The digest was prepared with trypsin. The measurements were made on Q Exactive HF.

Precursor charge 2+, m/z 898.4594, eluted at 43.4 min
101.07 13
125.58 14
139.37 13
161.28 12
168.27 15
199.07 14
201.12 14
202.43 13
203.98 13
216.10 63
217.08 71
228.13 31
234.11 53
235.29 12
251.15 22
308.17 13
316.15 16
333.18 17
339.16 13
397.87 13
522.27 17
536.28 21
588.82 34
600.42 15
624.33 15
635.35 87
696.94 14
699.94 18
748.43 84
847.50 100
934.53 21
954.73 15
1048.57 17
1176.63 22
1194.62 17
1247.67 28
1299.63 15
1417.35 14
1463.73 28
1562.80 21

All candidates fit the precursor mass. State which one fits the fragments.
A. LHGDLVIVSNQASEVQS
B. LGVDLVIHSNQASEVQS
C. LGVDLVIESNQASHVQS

A, LHGDLVIVSNQASEVQS.

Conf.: 0.99
Annotation:
101.07	immonium Q
216.10	y2-H2O
217.08	y2-NH3
228.13	VQ internal
234.11	y2
251.15	b2
308.17	b3
316.15	y3-NH3
333.18	y3
536.28	b5
588.82	b11^2
624.33	b12^2
635.35	b6
748.43	b7
847.50	b8
934.53	b9
1048.57	b10
1176.63	b11
1247.67	b12
1463.73	b14
1562.80	b15